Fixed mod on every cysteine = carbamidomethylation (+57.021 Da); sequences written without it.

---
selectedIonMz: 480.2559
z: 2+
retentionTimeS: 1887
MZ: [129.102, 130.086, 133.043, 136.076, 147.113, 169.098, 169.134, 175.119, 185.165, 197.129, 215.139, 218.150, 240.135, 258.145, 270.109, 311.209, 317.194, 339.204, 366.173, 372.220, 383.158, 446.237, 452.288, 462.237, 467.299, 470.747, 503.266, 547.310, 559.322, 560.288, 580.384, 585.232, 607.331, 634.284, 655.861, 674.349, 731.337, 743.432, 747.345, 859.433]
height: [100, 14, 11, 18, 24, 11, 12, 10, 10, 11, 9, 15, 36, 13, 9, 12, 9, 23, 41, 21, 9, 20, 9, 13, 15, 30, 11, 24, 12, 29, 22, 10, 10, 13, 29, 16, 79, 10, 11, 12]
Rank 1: ESPVTIDAK
Reliability: 0.90
Also possible: -
PTMs: none
Chemical formula: C41H70N10O16
Calculated mass: 958.4971 Da
Precursor error: +0.1 ppm
Intensity explained: 26%
Bonds covered: 4 of 8
Order not fixed by the main ion series: E1-S2, P3-V4, T5-D7
Annotated peaks:
y1-H2O 129.102
y1-NH3 130.086
y1 147.113
y2 218.150
y7++ 372.220
y5 547.310
y7 743.432
Probably co-isolated: KPAAVLKPGDWEK, charge 3, m/z 480.27; its peaks: y3 462.237, b5 467.299, b6 580.384, y5 634.284, y6 731.337, y7 859.433

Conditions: Sample source (organism): Cricetulus griseus. Recorded for this sample: strain: CHO-K1GS (non-antibody producing); material: cell pellet; medium: CD FortiCHO with 4 mM L-glutamine; treatment: cycloheximide before harvest; dose: 100 µg/ml for 5 min; time: 96 h (exponential phase). Enzyme used for proteolysis: trypsin. Spectra were acquired by HCD fragmentation; the instrument was Orbitrap Eclipse.